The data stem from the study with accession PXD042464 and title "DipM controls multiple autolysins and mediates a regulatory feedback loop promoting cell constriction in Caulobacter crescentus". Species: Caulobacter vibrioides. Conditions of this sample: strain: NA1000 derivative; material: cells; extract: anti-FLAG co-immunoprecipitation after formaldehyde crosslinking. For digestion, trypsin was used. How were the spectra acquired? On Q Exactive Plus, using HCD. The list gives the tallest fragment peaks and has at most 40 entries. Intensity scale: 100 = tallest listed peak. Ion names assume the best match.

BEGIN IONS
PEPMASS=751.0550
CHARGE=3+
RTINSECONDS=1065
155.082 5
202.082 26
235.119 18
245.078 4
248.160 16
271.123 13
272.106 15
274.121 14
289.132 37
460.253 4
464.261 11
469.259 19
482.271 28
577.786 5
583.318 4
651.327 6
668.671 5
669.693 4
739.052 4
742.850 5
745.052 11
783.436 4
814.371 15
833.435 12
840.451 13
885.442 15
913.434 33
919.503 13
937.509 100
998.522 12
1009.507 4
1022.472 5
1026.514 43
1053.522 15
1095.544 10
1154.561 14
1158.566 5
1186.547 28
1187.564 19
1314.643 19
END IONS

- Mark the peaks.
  {"internal PG": 155.08, "internal PH": 235.12, "b2": 245.08, "y2": 248.16, "internal LC(cam)": 274.12, "internal C(cam)K": 289.13, "y9-H2O^2": 460.25, "y4-H2O": 464.26, "y9^2": 469.26, "y4": 482.27, "y5": 583.32, "y18^3": 669.69, "precursor-H2O^3": 745.05, "y7": 783.44, "b7": 814.37, "y8": 840.45, "b16^2": 885.44, "b8": 913.43, "y9-H2O": 919.50, "y9": 937.51, "a9": 998.52, "b9": 1026.51, "b10": 1186.55, "b11": 1314.64}

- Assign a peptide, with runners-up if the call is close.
  EDVERGQVLC(cam)KPGSITPHTK (99%)